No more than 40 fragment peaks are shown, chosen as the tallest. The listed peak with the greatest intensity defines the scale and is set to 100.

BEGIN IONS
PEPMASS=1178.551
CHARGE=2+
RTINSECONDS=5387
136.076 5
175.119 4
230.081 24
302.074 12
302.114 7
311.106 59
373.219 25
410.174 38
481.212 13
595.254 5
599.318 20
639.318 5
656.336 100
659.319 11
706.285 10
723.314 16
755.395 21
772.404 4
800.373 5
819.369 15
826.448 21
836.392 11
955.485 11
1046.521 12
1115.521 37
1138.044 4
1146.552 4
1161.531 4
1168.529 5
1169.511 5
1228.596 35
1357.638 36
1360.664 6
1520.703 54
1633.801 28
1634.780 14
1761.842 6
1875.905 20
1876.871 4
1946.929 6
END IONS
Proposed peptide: YM(+15.99)VANQLYELC(+57.02)EAVGPEPTR
Assignment confidence: 99%
Lower-ranked matches: none
PTMs: oxidation on M2 and carbamidomethylation on C11
Calculated mass: 2355.0875 Da
Bonds covered: 16 of 19
Order taken from the database: Y1-M2, P16-E17, P18-T19
Fragment ions: y1 at 175.119, y3 at 373.219, y5 at 599.318, y6 at 656.336, y7 at 755.395, y8 at 826.448, y9 at 955.485, y10 at 1115.521, y11 at 1228.596, y12 at 1357.638, y13 at 1520.703, y14 at 1633.801, y15 at 1761.842, y16 at 1875.905, y17 at 1946.929, b2 at 311.106, b3 at 410.174, b4 at 481.212, b5 at 595.254, b6 at 723.314, b7 at 836.392, y6-NH3 at 639.318, b6-CH4SO at 659.319, b6-NH3 at 706.285, b7-CH4SO at 772.404, b7-NH3 at 819.369, p-CH4SO++ at 1146.552, immonium Y at 136.076

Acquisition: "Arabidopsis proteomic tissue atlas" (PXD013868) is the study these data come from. Material from Arabidopsis thaliana was analysed. Sample details: strain: Columbia-0; genotype: wild type. Enzyme: trypsin. Instrument: Q Exactive HF (fragmentation by HCD).